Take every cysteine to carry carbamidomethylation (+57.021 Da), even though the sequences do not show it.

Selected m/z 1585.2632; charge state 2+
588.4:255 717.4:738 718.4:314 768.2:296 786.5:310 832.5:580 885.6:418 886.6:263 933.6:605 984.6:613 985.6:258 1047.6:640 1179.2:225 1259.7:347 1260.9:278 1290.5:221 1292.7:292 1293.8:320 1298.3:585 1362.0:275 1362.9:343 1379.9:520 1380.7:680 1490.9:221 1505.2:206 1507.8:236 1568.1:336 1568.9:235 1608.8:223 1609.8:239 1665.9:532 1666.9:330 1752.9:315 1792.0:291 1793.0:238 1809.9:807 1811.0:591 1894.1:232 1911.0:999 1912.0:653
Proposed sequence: LDAEFPLVVFQTGSGTQSNMNTN[Deamidated]EVISNR - likely; alternatively LDAEFPLVVFQTGSGTQSNMNTNEVISN[Deamidated]R - long shot
From protein: Fumarate hydratase class II (fumC, U1FE75) | Residues: 87-115 | Species: Cutibacterium granulosum | Neutral mass: 3168.512 Da
Annotated peaks, assuming the first: 588.4 y5; 717.4 y6; 718.4 y6 13C; 786.5 b7; 832.5 y7; 885.6 b8; 886.6 b8 13C; 933.6 y8; 984.6 b9; 985.6 b9 13C; 1047.6 y9; 1259.7 b11; 1260.9 b11 13C; 1292.7 y11; 1379.9 y12; 1507.8 y13; 1608.8 y14; 1609.8 y14 13C; 1665.9 y15; 1666.9 y15 13C; 1752.9 y16; 1792.0 y17-18; 1793.0 y17-18 13C; 1809.9 y17; 1811.0 y17 13C; 1911.0 y18; 1912.0 y18 13C

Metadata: Taxonomy: Cutibacterium granulosum DSM 20700. Enzymatic digestion was performed using trypsin. Peptides were fragmented with CID and the spectra were recorded on Orbitrap Fusion Lumos. The fragment scans are low resolution (about ±0.5 m/z).